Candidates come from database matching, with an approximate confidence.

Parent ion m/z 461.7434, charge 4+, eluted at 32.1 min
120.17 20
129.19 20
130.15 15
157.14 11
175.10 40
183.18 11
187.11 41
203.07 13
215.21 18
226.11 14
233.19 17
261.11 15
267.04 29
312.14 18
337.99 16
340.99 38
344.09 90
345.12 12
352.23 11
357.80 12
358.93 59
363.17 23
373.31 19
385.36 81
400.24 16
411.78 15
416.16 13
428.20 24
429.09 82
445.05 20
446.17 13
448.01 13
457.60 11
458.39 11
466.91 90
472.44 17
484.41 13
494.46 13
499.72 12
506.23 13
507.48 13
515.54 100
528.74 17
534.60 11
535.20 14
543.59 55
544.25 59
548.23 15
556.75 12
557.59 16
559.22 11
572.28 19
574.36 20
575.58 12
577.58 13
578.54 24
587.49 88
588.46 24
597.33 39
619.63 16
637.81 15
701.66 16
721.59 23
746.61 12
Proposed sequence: TLEVEVSGPGSGRESALR
Confidence: 0.99
Modified residues: none; Bonds covered: 11 of 17; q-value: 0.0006; Source protein: Small ribosomal subunit protein uS11 (rpsK, A9W4R7); Protein positions: 81-98; Taxon: Methylorubrum extorquens
Peak assignments:
* 175.10 = y1
* 187.11 = a2
* 215.21 = b2
* 344.09 = b3
* 358.93 = y3
* 466.91 = y9^2+
* 515.54 = y10^2+
* 528.74 = b11^2+
* 543.59 = y11^2+
* 572.28 = b5
* 587.49 = y12^2+
* 701.66 = y14^2+

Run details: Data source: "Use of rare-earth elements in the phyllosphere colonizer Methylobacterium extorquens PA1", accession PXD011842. Biological source: Methylorubrum extorquens PA1. Experimental condition: strain: PA1; material: bacterial cells. Digest: trypsin. Run on Orbitrap Fusion, fragmented with HCD. Fragment masses are of low resolution, good to about 0.5 m/z.